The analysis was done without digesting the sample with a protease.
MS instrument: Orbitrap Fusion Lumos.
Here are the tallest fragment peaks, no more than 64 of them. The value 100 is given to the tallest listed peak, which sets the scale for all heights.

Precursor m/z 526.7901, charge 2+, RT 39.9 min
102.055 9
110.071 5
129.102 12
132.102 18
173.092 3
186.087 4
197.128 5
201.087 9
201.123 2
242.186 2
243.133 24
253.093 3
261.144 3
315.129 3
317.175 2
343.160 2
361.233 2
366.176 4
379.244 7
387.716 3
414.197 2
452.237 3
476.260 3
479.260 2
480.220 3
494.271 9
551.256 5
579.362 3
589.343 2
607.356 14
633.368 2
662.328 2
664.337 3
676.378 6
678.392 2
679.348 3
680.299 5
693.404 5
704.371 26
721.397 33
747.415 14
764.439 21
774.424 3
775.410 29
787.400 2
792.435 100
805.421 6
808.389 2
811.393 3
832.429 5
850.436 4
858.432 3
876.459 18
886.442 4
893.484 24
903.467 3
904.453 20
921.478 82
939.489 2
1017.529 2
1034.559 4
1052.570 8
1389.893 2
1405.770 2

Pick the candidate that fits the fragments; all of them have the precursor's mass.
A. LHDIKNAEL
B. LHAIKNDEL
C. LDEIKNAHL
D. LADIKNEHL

Option A.

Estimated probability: 0.98
Assigned peaks: Imm-E (102.055) | Imm-H (110.071) | y1 (132.102) | internal-AE-CO (173.092) | internal-NA (186.087) | internal-AE (201.087) | internal-IK (242.186) | y2-H2O (243.133) | internal-HD (253.093) | y2 (261.144) | internal-NAE (315.129) | b3 (366.176) | b7-H2O 2+ (387.716) | b8-H2O 2+ (452.237) | b4 (479.260) | internal-HDIK (494.271) | a5 (579.362) | b5-H2O (589.343) | b5 (607.356) | a6 (693.404) | b6-NH3 (704.371) | b6 (721.397) | a7 (764.439) | b7-H2O (774.424) | b7-NH3 (775.410) | b7 (792.435) | a8 (893.484) | b8-H2O (903.467) | b8-NH3 (904.453) | b8 (921.478) | y8 (939.489) | precursor (1052.570)